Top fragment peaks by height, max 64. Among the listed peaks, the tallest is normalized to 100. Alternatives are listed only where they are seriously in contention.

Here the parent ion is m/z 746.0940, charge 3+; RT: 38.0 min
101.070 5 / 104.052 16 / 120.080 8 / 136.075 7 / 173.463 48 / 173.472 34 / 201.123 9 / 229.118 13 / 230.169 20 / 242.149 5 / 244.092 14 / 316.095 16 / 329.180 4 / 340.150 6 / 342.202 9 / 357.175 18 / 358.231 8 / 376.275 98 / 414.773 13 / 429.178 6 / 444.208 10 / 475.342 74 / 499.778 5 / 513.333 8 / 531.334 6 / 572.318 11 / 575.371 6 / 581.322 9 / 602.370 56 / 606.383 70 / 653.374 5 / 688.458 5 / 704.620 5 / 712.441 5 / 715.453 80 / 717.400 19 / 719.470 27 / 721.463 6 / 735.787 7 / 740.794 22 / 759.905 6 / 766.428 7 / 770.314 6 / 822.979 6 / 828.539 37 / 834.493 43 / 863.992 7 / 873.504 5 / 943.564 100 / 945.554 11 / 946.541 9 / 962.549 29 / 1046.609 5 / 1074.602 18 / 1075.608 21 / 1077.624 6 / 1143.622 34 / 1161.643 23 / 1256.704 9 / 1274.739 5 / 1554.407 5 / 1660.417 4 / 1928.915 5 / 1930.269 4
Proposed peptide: (tmt)-TLSAILDMSLQDLMVK(tmt)
Assignment confidence: firm
Modified residues: a TMT 6/10/11-plex tag on the N-terminus and a TMT 6/10/11-plex tag on K16; Theoretical neutral mass: 2235.2624 Da; Precursor mass error: -1.0 ppm; Intensity explained: 71%; Cleavages seen: 13 of 15; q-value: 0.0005; From protein: Hemerythrin-like domain-containing protein (CTHT_0020880, G0S3G0); Position in protein: 150-165; Taxon: Chaetomium thermophilum; Measured neutral mass: 2235.260 Da; Residues whose order the peaks leave open: T1-S3
Explained peaks: 101.07 = imm Q; 104.05 = imm M; 201.12 = internal LS; 229.12 = internal LD; 230.17 = tag ion; 242.15 = internal LQ; 244.09 = internal QD; 329.18 = internal SLQ; 342.20 = internal ILD; 357.18 = internal LQD; 376.28 = y1; 444.21 = internal SLQD; 475.34 = y2; 531.33 = b3; 602.37 = b4; 606.38 = y3; 715.45 = b5; 719.47 = y4; 828.54 = b6; 834.49 = y5; 943.56 = b7; 962.55 = y6; 1046.61 = a8; 1074.60 = b8; 1075.61 = b8+i; 1143.62 = b9-H2O; 1161.64 = b9; 1256.70 = b10-H2O

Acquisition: The sample originates from Thermochaetoides thermophila. Sample conditions: strain: CGMCC 3.17990; material: mycelium; medium: CCM medium; time: 3 days growth; temperature: 30, 50 and 55 °C mixed in one TMT set; fraction: 2. Proteins were cut into peptides with trypsin. Fragmentation was carried out by HCD, with Q Exactive Plus as the instrument.